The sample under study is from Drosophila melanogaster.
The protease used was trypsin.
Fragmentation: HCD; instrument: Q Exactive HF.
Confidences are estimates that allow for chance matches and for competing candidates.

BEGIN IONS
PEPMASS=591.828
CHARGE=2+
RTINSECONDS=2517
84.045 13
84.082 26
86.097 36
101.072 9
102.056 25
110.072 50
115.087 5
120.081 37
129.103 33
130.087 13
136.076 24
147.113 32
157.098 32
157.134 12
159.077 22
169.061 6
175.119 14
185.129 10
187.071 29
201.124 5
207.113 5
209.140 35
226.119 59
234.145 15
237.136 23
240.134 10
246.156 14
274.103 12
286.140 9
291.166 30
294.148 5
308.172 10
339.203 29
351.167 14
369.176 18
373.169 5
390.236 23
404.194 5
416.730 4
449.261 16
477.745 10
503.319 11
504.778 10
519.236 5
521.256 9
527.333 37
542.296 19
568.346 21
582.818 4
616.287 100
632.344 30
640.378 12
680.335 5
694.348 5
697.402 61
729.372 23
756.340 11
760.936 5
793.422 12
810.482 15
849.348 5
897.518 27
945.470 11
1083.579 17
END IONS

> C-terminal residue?
Lysine [K].

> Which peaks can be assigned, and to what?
{"y1 +K": 147.113, "y2 +S": 234.145, "y3 +G": 291.166, "y4 +V": 390.236, "y5 +I": 503.319, "y6 +H": 640.378, "y7 +G": 697.402, "y8 +L": 810.482, "y9 +S": 897.518, "y9++": 449.261, "y11 +GE": 1083.579, "y11++": 542.296, "b2 +VG": 157.098, "b3 +E": 286.140, "b4 +S": 373.169, "b7 +LGH": 680.335, "b8 +I": 793.422, "y1-NH3": 130.087, "y10-H2O++": 504.778, "a2": 129.103, "prec-H2O++": 582.818, "internal GES": 274.103, "internal LGH": 308.172, "immonium E-H2O": 84.045, "immonium K-NH3": 84.082, "immonium L/I": 86.097, "immonium E": 102.056, "immonium H": 110.072}

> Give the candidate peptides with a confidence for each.
VGESLGHIVGSK
Confidence: very high

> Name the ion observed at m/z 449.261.
Ion: y9++. m/z: 449.261. Corresponds to the last 9 residues (SLGHIVGSK), charge 2+.